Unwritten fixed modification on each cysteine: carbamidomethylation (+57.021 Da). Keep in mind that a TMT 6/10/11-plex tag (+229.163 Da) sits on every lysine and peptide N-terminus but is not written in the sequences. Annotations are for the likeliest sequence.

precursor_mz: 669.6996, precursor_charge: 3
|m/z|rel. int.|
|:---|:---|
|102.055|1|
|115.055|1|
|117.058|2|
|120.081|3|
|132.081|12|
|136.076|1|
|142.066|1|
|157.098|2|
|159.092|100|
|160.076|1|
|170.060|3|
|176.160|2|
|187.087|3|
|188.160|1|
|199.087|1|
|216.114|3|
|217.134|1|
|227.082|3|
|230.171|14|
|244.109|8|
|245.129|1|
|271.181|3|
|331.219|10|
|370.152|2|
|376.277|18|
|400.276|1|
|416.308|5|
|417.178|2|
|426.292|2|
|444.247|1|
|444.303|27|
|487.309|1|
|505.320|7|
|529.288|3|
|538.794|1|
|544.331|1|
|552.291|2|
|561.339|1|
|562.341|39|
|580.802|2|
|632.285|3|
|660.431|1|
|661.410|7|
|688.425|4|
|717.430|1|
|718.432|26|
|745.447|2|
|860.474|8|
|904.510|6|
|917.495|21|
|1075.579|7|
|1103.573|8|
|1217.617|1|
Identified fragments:
  159.092 imm(W)
  562.341 y3
  444.303 b2
  718.432 y5
  917.495 b7
  376.277 y1
  230.171 cleaved tag
  331.219 b1
  1103.573 b8
  860.474 b6
  244.109 int(GW)
  1075.579 a8
  661.410 y4
  505.320 y2
  904.510 y6
  416.308 a2
  688.425 b4
  120.081 imm(F)
  216.114 int(GW-CO)
  417.178 int(PFGD)
  426.292 b2-H2O
  745.447 b5
  157.098 int(GV)
  444.247 y6-NH3(2+)
  544.331 y3-H2O
  102.055 imm(E)
  660.431 a4
  217.134 int(PF-CO)
  245.129 int(PF)
  487.309 y2-H2O
Suggested sequence: TIPFGDGWWGVGEK
Match confidence: confident
Close rivals: none in contention
PTMs: only the fixed ones
Theoretical neutral mass: 2006.0667 Da
Share of listed intensity explained: 87%
Bond coverage: 12 of 13
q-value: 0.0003
Species: Oreochromis niloticus

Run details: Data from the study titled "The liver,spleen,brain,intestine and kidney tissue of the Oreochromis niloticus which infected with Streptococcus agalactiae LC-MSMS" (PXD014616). The sample was taken from Oreochromis niloticus niloticus. Proteins were subjected to digestion with trypsin. Fragmentation: HCD; instrument: Q Exactive.